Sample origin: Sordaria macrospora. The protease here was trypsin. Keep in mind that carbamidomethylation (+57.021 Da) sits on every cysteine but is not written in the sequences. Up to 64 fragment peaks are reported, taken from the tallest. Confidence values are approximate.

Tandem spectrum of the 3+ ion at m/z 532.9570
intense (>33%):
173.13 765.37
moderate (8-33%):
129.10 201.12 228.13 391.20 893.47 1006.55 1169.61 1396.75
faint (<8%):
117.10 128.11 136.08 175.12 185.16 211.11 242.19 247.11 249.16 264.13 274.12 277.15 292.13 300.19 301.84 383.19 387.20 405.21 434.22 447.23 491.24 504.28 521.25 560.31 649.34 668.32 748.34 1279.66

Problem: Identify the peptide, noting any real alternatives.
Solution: SIVQYLKPFSCVR
ID confidence: very high, 99%
Not ruled out: none close

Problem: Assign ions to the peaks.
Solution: imm(Y) 136.08 | a2 173.13 | y1 175.12 | b2 201.12 | internal VQ 228.13 | internal LK 242.19 | internal YL-CO 249.16 | internal QY-CO 264.13 | internal YL 277.15 | internal QY 292.13 | b3 300.19 | y6++ 383.19 | internal VQY 391.20 | y3 434.22 | y7++ 447.23 | internal IVQY 504.28 | y4 521.25 | y10++ 649.34 | y5 668.32 | y6-NH3 748.34 | y6 765.37 | y7 893.47 | y8 1006.55 | y9 1169.61 | y10-H2O 1279.66 | y11 1396.75

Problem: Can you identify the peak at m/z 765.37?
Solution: Peak at m/z 765.37, assigned y6: the last 6 residues (PFSCVR), charge 1+.

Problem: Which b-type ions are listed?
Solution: b2 and b3.

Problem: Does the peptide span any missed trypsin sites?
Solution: Missed sites: 0.